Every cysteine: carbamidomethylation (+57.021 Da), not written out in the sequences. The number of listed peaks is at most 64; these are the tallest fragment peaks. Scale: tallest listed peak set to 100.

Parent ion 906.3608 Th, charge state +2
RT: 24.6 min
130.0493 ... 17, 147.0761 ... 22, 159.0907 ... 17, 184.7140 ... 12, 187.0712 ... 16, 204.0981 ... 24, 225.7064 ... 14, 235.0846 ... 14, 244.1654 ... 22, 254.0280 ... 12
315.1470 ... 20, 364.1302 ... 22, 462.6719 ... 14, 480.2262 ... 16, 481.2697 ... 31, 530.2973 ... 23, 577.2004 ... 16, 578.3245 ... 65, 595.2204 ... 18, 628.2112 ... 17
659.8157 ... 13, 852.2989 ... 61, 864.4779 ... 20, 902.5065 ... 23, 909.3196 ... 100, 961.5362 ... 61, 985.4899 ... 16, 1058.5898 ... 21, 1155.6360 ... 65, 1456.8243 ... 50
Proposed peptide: QWTVSDWGPCSGSCGQ, 90%
Monoisotopic mass: 1810.7039 Da
Precursor mass error: +1.7 ppm
Share of listed intensity explained: 40%
Cleavages seen: 7 of 15
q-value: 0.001
Protein: ADAMTS-like protein 2 (Adamtsl2, Q7TSK7)
Protein positions: 746-761
Taxon: Mus musculus
Precursor neutral mass: 1810.707 Da
Specificity: one end was not made by the enzyme
Fragment assignments: y9 = 909.32; y8 = 852.30; y2 = 204.10; y3 = 364.13; y1 = 147.08; b2 = 315.15; y6 = 595.22; immonium W = 159.09; y1-17 = 130.05; y2-17 = 187.07; y6-18 = 577.20

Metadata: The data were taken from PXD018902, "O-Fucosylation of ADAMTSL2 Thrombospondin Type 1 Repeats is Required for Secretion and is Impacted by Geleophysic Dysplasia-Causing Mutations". The sample analysed here came from Mus musculus. Sample conditions: strain: HEK293T (expression host); material: purified recombinant ADAMTSL2-Myc-6xHis protein. The enzyme used for digestion was trypsin. Instrument: Q Exactive; fragmentation: HCD.